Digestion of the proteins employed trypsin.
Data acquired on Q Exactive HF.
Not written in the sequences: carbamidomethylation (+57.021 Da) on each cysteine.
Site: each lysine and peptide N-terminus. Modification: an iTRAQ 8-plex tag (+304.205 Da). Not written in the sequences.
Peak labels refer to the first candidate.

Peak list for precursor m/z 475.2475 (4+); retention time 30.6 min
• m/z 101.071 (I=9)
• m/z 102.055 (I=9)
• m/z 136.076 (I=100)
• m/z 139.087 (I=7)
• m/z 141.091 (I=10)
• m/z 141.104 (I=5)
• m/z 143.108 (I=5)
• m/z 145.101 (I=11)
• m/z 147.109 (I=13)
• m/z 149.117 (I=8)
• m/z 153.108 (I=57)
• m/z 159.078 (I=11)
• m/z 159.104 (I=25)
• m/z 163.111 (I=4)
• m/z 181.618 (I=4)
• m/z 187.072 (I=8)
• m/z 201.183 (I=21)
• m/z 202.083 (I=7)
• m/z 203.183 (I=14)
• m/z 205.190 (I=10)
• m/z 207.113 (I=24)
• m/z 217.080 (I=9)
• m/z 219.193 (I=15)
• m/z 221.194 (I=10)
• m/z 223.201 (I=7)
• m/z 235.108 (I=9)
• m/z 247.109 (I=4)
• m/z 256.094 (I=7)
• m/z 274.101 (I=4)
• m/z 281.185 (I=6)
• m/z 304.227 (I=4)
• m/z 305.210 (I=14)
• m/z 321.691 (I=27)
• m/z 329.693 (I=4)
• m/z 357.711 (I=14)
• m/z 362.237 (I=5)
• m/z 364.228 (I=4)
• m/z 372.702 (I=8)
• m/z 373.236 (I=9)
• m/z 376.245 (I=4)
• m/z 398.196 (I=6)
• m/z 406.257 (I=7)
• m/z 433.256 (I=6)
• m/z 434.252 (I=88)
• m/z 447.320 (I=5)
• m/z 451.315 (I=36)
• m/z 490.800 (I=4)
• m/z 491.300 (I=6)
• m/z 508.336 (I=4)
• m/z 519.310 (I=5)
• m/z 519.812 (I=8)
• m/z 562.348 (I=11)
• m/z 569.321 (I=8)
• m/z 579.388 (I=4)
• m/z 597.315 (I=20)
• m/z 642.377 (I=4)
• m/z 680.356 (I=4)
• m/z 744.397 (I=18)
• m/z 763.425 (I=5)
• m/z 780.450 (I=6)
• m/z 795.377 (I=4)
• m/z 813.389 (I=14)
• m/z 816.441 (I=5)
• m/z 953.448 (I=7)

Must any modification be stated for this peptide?
No, nothing to report.

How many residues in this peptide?
11 residues long.

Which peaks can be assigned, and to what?
451.315,y1 +K
780.450,y4 +SNQ
434.252,b1 +E
597.315,b2 +Y
813.389,b4 +TD
562.348,y2-NH3
763.425,y4-NH3
680.356,b3-H2O
795.377,b4-H2O
953.448,b6-H2O
406.257,a1
569.321,a2
256.094,internal-DAS-H2O
274.101,internal-DAS
101.071,Q immonium
102.055,E immonium
136.076,Y immonium
305.210,cleaved tag

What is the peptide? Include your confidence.
EYTDASFSNQK (prob. 0.99)

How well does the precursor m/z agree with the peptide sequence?
A theoretical m/z of 475.2492 puts the error at -3.7 ppm.

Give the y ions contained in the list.
y1 and y4.

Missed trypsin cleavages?
Zero.